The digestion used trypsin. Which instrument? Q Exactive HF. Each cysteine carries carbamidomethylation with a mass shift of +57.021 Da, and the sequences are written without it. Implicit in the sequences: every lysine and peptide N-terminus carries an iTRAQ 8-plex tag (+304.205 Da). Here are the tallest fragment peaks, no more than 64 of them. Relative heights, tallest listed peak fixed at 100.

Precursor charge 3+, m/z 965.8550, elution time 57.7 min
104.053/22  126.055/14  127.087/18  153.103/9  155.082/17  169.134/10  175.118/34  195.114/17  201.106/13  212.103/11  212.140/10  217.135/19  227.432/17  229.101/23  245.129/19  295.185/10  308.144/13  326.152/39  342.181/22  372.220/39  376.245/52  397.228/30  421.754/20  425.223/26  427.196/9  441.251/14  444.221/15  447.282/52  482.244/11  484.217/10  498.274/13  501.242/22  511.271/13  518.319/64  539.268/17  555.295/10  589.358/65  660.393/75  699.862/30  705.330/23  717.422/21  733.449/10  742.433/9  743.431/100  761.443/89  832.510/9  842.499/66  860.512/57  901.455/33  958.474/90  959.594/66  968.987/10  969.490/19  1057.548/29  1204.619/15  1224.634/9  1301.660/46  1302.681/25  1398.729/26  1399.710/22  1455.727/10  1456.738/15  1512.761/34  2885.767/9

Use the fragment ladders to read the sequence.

Precursor m/z 965.8550 at 3+ works out to 2894.543 Da neutral mass.

y series (read from the C-terminus; start 19.018, water plus a proton):
y1 175.118: +156.100 = R
y 444.221: +269.103 = a gap of unknown composition
y 501.242: +57.021 = G
y 705.330: +204.088 = a gap that fits F + G (order open)
y 901.455: +196.125 = a gap that fits P + V (order open)
y 958.474: +57.019 = G
y 1057.548: +99.074 = V
y 1204.619: +147.071 = F
y 1301.660: +97.041 = P
y 1398.729: +97.069 = P
y 1512.761: +114.032 = tentatively N, or G + G
Last y -> MH+ (whole peptide): 1382.79 = a gap of unknown composition

b series from the N-terminal end, starting value H+ (1.007):
b1 376.245: +375.238 = A with the terminal +304.21
b2 447.282: +71.037 = A
b3 518.319: +71.037 = A
b4 589.358: +71.039 = A
b5 660.393: +71.035 = A
b6 761.443: +101.050 = T
b7 860.512: +99.069 = V
b8 959.594: +99.082 = V

b 959.594 plus y 1512.761 differs from the neutral mass plus two protons by 424.20 = a gap of unknown composition

Together the steps give AAAAATVV[424.20][114.032]PPFVG[196.125][204.088]G[269.103]R, with each open stretch written as its mass.

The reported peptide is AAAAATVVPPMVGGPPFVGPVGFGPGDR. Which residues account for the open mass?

PPMV weighs 424.214, for the gap of 424.20.
GG weighs 114.043, for the gap of 114.032.
PV weighs 196.121, for the gap of 196.125.
GF weighs 204.090, for the gap of 204.088.
PGD weighs 269.101, for the gap of 269.103.
Whole peptide: calculated 2894.542 Da, measured 2894.543.

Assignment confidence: 99%
Peak labels: 175.118 y_1, 444.221 y_4, 501.242 y_5, 705.330 y_7, 901.455 y_9, 958.474 y_10, 1057.548 y_11, 1204.619 y_12, 1301.660 y_13, 1398.729 y_14, 699.862 y_14^2, 1455.727 y_15, 1512.761 y_16, 968.987 y_20^2, 376.245 b_1, 447.282 b_2, 518.319 b_3, 589.358 b_4, 660.393 b_5, 761.443 b_6, 860.512 b_7, 959.594 b_8, 427.196 y_4-NH3, 484.217 y_5-NH3, 743.431 b_6-H2O, 842.499 b_7-H2O, 733.449 a_6, 127.087 int(GP-CO), 155.082 int(GP), 195.114 int(PP), 201.106 int(PM-CO), 212.103 int(GGP), 217.135 int(PF-CO), 229.101 int(PM), 245.129 int(PF), 326.152 int(PPM), 342.181 int(PPF), 425.223 int(VPPM), 441.251 int(PPFV), 482.244 int(PPMVG), 498.274 int(PPFVG), 555.295 int(PVGFGP), 104.053 imm M, 969.490 y_20^2+i, 1456.738 y_15+i